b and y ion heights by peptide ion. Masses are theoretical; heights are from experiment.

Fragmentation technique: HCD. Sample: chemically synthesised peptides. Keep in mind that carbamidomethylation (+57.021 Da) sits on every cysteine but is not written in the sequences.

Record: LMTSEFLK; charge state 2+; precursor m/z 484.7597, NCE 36
    {147.113, 320} "y1"
    {245.132, 152} "b2"
    {260.197, 433} "y2"
    {346.180, 13} "b3"
    {407.265, 382} "y3"
    {536.308, 137} "y4"
    {623.340, 252} "y5"
    {724.388, 999} "y6"
    {855.428, 313} "y7"

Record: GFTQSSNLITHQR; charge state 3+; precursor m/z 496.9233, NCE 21
    {175.119, 8} "y1"
    {205.097, 165} "b2"
    {220.622, 5} "y3(2+)"
    {271.146, 21} "y4(2+)"
    {303.178, 16} "y2"
    {306.145, 73} "b3"
    {327.688, 13} "y5(2+)"
    {384.230, 8} "y6(2+)"
    {434.203, 11} "b4"
    {440.236, 22} "y3"
    {441.251, 12} "y7(2+)"
    {484.767, 119} "y8(2+)"
    {521.235, 7} "b5"
    {528.283, 492} "y9(2+)"
    {541.284, 140} "y4"
    {592.313, 321} "y10(2+)"
    {642.836, 999} "y11(2+)"
    {654.368, 37} "y5"
    {835.394, 8} "b8"
    {1055.559, 23} "y9"

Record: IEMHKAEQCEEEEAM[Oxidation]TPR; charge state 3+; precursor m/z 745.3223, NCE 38
    {175.119, 267} "y1"
    {243.134, 999} "b2"
    {272.172, 805} "y2"
    {373.219, 299} "y3"
    {511.233, 264} "b4"
    {520.255, 286} "y4"
    {591.292, 495} "y5"
    {639.328, 164} "b5"
    {720.334, 488} "y6"
    {839.408, 189} "b7"
    {849.377, 412} "y7"
    {967.467, 180} "b8"
    {978.420, 249} "y8"
    {1107.462, 85} "y9"
    {1267.493, 89} "y10"
    {1514.625, 81} "b12"
    {1595.631, 89} "y13"

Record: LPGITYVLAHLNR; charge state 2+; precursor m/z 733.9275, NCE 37
    {175.119, 141} "y1"
    {211.144, 147} "b2"
    {268.166, 606} "b3"
    {289.162, 84} "y2"
    {381.250, 50} "b4"
    {402.246, 109} "y3"
    {539.305, 267} "y4"
    {543.806, 61} "y9(2+)"
    {600.348, 29} "y10(2+)"
    {610.342, 407} "y5"
    {677.385, 140} "y12(2+)"
    {723.426, 586} "y6"
    {744.429, 48} "b7"
    {822.494, 533} "y7"
    {985.558, 587} "y8"
    {1086.605, 999} "y9"
    {1199.690, 89} "y10"
    {1256.711, 446} "y11"
    {1353.764, 74} "y12"

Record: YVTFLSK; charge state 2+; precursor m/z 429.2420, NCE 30
    {147.113, 75} "y1"
    {234.145, 420} "y2"
    {263.139, 151} "b2"
    {347.229, 285} "y3"
    {364.187, 15} "b3"
    {494.297, 123} "y4"
    {595.345, 999} "y5"
    {694.413, 275} "y6"

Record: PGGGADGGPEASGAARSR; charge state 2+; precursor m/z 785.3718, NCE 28
    {175.119, 37} "y1"
    {262.151, 14} "y2"
    {269.124, 14} "b4"
    {340.162, 16} "b5"
    {455.188, 186} "b6"
    {501.260, 12} "y10(2+)"
    {558.281, 999} "y12(2+)"
    {569.231, 13} "b8"
    {615.795, 30} "y13(2+)"
    {708.335, 56} "y16(2+)"
    {736.845, 36} "y17(2+)"
    {775.417, 70} "y8"
    {795.327, 40} "b10"
    {1001.512, 19} "y10"
    {1115.555, 123} "y12"
    {1308.593, 17} "b16"
    {1395.625, 13} "b17"